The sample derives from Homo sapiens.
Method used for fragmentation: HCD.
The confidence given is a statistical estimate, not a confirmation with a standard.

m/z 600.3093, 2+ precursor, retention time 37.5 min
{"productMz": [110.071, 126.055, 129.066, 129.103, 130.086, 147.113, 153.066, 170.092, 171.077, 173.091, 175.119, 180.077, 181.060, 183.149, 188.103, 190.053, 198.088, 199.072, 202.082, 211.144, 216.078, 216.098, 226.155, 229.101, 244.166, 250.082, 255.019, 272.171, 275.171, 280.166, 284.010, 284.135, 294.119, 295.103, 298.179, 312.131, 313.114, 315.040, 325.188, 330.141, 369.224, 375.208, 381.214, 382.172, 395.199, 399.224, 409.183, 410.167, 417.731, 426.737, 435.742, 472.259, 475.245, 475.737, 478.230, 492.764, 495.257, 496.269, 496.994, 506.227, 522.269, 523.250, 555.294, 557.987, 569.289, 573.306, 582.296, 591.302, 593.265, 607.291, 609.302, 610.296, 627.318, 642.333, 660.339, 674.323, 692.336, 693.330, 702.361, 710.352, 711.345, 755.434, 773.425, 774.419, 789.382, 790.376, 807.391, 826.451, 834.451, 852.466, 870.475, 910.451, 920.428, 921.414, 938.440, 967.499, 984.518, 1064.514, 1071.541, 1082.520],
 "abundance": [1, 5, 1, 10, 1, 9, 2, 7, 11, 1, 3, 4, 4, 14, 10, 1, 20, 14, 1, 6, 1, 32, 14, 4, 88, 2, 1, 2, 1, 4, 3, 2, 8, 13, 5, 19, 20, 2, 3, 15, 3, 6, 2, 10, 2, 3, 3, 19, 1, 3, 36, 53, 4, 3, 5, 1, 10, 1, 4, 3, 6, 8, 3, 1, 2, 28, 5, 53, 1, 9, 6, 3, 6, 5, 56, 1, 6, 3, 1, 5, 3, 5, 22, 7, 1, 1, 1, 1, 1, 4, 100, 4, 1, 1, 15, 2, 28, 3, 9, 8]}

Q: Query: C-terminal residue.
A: Lysine (K).

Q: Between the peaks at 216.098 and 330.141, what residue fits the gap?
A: The residue matching the gap of 114.043 is asparagine (N), residue mass 114.043.

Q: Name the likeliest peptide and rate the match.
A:
* QSNPLSTPMPK (99%)

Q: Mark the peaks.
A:
147.11  y1
244.17  y2
375.21  y3
472.26  y4
573.31  y5
660.34  y6
773.43  y7
870.48  y8
435.74  y8(2+)
984.52  y9
492.76  y9(2+)
1071.54  y10
216.10  b2
330.14  b3
129.10  y1-H2O
130.09  y1-NH3
226.16  y2-H2O
555.29  y5-H2O
642.33  y6-H2O
852.47  y8-H2O
426.74  y8-H2O(2+)
967.50  y9-NH3
198.09  b2-H2O
199.07  b2-NH3
312.13  b3-H2O
313.11  b3-NH3
409.18  b4-H2O
410.17  b4-NH3
522.27  b5-H2O
523.25  b5-NH3
609.30  b6-H2O
710.35  b7-H2O
938.44  b9-H2O
188.10  a2
591.30  precursor-H2O(2+)
183.15  internal PL-CO
202.08  internal SN
211.14  internal PL
229.10  internal PM
280.17  internal PLS-H2O
298.18  internal PLS
325.19  internal NPL
399.22  internal PLST
627.32  internal PLSTPM

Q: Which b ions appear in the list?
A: b2 and b3.

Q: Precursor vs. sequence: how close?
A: Error +2.0 ppm vs. calculated m/z 600.3081.

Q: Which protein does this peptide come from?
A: General transcription factor 3C polypeptide 2 (GTF3C2, Q8WUA4), residues 131 to 141.